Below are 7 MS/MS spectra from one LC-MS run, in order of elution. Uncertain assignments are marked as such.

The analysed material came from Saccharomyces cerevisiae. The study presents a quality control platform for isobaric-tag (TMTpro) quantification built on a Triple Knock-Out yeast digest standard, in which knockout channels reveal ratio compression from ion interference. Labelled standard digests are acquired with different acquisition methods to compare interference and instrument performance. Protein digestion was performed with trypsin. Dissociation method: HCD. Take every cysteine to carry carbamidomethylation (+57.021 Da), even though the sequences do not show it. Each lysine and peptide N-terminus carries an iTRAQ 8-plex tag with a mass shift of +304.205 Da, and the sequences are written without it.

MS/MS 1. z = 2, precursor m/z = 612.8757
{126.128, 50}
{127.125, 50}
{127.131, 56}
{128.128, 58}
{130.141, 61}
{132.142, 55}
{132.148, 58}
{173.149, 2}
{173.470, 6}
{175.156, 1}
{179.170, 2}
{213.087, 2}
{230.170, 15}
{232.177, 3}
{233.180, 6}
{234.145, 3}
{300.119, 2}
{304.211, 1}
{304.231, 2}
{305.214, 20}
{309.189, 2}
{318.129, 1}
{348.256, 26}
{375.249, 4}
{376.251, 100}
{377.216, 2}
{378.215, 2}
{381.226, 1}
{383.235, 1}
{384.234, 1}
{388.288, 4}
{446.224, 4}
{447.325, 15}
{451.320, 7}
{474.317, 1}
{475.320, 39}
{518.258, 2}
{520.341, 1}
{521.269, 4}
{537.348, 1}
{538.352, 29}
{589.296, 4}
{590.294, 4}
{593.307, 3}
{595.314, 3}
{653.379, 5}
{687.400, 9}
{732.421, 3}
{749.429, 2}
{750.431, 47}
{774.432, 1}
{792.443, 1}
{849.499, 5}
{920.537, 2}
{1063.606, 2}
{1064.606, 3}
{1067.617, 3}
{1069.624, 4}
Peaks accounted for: -
Candidate: unassigned

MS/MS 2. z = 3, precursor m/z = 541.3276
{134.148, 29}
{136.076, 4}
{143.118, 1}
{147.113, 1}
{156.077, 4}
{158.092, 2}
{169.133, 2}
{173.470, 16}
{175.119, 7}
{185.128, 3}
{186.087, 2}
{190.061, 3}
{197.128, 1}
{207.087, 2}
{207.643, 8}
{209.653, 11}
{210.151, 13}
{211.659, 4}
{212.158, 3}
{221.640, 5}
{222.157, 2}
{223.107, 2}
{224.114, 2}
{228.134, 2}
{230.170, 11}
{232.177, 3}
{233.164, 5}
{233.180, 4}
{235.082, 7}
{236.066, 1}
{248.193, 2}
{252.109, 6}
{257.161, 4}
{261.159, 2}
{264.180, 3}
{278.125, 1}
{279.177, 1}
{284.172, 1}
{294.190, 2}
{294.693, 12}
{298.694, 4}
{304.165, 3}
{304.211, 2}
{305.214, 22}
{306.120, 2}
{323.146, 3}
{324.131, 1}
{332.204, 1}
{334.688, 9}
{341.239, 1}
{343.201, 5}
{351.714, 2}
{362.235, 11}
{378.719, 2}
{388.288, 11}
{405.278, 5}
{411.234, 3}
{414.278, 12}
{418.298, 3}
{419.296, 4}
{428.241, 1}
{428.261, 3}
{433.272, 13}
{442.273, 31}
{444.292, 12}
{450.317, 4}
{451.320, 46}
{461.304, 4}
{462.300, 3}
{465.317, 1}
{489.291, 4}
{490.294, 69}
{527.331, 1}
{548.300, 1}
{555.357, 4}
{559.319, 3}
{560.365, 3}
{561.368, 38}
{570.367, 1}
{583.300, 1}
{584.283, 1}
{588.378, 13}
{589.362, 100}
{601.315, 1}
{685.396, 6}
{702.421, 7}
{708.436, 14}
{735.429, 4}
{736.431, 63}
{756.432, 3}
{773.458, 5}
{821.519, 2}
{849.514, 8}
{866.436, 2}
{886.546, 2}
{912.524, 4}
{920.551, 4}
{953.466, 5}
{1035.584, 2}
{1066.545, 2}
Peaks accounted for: -
Candidate: not identified

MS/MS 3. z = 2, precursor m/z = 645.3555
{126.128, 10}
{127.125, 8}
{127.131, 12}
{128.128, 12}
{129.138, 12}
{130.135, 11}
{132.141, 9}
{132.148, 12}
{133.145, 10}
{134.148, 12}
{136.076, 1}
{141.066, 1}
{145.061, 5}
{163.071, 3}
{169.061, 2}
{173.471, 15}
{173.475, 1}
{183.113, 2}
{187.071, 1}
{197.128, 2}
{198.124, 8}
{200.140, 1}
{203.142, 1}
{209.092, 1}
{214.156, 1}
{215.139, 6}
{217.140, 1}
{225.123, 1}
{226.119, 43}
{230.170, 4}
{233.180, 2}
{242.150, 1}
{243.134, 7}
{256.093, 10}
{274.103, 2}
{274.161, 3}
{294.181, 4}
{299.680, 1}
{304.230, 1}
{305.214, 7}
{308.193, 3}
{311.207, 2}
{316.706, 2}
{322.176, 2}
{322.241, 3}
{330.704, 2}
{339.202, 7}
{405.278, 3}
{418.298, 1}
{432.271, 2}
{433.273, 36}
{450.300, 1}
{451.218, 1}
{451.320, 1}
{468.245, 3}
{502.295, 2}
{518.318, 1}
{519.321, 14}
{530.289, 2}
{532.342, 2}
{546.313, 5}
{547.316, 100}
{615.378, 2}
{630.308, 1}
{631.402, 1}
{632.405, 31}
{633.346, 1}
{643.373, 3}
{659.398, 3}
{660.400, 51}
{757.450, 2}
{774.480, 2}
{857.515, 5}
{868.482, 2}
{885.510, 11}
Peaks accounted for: 305.214: tag ion
Candidate: VEPLQDER
Confidence: tentative

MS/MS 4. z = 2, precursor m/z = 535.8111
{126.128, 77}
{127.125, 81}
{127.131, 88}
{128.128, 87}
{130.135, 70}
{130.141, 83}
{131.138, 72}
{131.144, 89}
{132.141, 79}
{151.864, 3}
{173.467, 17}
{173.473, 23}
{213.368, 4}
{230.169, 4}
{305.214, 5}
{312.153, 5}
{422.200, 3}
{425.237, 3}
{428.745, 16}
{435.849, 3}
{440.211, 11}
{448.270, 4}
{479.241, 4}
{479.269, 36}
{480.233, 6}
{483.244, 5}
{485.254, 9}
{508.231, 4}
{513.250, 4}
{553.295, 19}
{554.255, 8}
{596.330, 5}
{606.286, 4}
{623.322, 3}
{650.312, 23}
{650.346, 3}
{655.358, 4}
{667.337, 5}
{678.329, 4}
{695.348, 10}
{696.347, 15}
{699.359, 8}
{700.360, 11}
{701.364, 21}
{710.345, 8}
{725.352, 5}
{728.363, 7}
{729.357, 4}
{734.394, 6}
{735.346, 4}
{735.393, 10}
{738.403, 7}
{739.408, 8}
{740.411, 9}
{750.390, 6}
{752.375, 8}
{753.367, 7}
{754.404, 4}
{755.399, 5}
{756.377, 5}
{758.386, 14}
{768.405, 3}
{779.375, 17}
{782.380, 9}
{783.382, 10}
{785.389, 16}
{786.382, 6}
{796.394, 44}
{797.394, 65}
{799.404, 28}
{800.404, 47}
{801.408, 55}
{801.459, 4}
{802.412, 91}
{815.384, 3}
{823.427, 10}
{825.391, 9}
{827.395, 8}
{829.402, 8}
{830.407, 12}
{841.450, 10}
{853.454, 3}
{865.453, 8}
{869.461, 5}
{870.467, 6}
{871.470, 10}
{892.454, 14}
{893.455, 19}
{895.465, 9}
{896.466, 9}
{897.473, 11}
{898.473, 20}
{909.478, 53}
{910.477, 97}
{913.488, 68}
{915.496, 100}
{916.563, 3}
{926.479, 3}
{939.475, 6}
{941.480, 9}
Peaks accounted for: -
Candidate: no peptide assigned

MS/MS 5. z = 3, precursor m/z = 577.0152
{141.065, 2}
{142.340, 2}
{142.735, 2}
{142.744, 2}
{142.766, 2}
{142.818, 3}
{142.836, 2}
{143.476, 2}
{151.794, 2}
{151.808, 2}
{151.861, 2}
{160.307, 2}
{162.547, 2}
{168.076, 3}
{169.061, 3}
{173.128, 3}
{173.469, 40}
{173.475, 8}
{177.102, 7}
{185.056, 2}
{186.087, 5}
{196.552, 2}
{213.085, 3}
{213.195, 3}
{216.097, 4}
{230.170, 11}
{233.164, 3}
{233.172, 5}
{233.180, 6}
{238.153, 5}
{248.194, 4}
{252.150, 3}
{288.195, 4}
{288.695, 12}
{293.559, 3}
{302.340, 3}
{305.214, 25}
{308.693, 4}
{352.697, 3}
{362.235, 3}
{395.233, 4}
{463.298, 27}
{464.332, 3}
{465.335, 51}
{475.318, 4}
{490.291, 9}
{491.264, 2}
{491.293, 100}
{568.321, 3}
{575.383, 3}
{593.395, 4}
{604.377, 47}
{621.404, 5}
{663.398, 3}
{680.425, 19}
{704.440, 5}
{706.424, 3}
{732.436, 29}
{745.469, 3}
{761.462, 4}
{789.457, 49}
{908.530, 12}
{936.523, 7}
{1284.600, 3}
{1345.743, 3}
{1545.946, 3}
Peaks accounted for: -
Candidate: none found

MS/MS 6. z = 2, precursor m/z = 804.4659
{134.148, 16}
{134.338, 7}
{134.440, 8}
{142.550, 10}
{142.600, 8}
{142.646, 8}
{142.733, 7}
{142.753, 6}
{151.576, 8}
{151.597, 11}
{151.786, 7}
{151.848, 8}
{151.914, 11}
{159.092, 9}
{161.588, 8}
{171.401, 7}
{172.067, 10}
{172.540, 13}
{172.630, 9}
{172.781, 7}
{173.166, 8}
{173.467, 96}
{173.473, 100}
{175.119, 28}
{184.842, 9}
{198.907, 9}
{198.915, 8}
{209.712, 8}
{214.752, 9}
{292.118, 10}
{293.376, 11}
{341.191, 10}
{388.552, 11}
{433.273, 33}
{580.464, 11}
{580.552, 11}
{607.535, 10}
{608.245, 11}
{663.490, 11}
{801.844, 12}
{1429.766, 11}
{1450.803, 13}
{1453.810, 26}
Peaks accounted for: -
Candidate: no reliable match

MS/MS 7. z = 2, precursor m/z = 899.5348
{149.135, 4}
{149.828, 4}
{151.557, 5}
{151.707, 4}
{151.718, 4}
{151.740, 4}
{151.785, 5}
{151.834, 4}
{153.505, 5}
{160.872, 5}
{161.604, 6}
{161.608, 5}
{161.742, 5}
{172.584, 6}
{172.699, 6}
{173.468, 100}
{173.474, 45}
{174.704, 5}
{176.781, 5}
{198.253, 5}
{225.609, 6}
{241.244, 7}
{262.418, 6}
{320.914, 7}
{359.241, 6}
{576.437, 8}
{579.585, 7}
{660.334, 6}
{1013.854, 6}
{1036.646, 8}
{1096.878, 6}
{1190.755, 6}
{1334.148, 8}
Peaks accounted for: -
Candidate: no peptide assigned